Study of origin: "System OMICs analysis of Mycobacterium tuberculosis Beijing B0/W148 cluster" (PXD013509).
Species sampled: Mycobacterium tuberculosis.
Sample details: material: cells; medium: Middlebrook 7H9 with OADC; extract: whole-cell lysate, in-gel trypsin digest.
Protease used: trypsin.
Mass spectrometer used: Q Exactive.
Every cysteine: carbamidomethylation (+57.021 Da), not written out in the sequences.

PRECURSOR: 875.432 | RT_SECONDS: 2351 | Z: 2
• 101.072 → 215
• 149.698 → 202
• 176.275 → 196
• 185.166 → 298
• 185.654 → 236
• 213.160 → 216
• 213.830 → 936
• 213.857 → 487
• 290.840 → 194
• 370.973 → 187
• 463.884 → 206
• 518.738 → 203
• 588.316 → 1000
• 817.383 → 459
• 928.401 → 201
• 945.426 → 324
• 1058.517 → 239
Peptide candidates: {"VIQGFM(ox)IQGGDPTGTGR": "90%"}
Mods: oxidation on M6; Calculated mass: 1748.8516 Da; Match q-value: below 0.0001; From protein: Peptidyl-prolyl cis-trans isomerase A (ppiA, P9WHW3); Position in protein: 74-90; Measured neutral mass: 1748.849 Da
Marked peaks: 588.316 y6, 817.383 y9, 945.426 y10, 1058.517 y11, 213.160 b2, 928.401 y10-17, 185.166 a2, 101.072 imm Q